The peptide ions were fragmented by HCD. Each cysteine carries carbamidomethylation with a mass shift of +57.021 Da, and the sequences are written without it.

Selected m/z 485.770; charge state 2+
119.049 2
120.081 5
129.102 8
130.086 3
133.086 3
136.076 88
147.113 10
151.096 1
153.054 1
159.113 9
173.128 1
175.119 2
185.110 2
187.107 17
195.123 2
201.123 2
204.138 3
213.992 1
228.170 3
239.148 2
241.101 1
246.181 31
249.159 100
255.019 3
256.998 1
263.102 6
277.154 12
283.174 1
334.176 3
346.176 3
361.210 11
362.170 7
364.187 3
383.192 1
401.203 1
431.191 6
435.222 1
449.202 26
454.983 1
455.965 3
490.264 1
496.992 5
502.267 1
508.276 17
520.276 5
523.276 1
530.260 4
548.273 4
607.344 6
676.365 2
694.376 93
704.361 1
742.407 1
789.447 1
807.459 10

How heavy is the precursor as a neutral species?
That works out to 969.525 Da: (m/z − 1.00728) × 2.

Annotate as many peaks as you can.
y1 = 147.113; y2 = 246.181; y3 = 361.210; y4 = 508.276; y5 = 607.344; y6 = 694.376; y7 = 807.459; b2 = 277.154; b3 = 364.187; y1-H2O = 129.102; y1-NH3 = 130.086; y2-H2O = 228.170; y4-H2O = 490.264; y6-H2O = 676.365; y7-H2O = 789.447; b3-H2O = 346.176; a2 = 249.159; internal SV-CO = 159.113; internal IS-CO = 173.128; internal SV = 187.107; internal IS = 201.123; internal FD = 263.102; internal SVF = 334.176; internal VFD = 362.170; internal SVFD = 449.202; F immonium = 120.081; Y immonium = 136.076

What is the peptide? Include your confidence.
YISVFDVK (prob. 90%)

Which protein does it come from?
U3 small nucleolar RNA-associated protein 4 homolog (UTP4, Q969X6), residues 167 to 174.